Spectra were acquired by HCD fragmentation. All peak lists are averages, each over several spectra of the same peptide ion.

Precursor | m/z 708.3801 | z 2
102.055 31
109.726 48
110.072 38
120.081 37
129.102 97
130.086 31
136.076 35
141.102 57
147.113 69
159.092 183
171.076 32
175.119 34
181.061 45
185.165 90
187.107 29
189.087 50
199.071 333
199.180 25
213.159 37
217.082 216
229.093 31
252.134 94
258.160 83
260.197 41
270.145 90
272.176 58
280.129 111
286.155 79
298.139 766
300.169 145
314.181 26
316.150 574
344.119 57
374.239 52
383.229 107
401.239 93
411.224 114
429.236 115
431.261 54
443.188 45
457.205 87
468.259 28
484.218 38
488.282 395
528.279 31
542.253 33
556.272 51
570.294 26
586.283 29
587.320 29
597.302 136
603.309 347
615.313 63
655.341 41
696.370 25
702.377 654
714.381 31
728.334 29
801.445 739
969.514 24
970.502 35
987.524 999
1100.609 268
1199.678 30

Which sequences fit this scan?
ESVIWVVDGGNIK
How sure: 0.99

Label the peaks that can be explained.
987.524 y9 | 298.139 b3-H2O | 801.445 y8 | 702.377 y7 | 316.150 b3 | 488.282 y5 | 603.309 y6 | 199.071 b2-H2O | 1100.609 y10 | 217.082 b2 | 159.092 imm(W) | 300.169 internal IW | 597.302 b5-H2O | 429.236 b4 | 411.224 b4-H2O | 129.102 y1-H2O | 401.239 a4 | 185.165 internal VI-CO | 258.160 internal WV-CO | 286.155 internal WV | 147.113 y1 | 615.313 b5 | 272.176 internal IW-CO | 344.119 internal DGGN | 431.261 y4 | 374.239 y3 | 189.087 a2 | 260.197 y2 | 213.159 internal VI | 970.502 y9-NH3 | 102.055 a1 | 229.093 internal GGN | 130.086 y1-NH3 | 714.381 b6 | 1199.678 y11 | 187.107 internal SV | 587.320 a5 | 586.283 y6-NH3 | 696.370 b6-H2O | 969.514 y9-H2O

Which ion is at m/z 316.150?
m/z 316.150 is labelled b3, which refers to the first 3 residues (ESV), charge 1+.

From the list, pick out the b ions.
b2, b3, b4, b5 and b6.

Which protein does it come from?
Uncharacterized protein YncE (yncE, P76116), residues 163 to 175.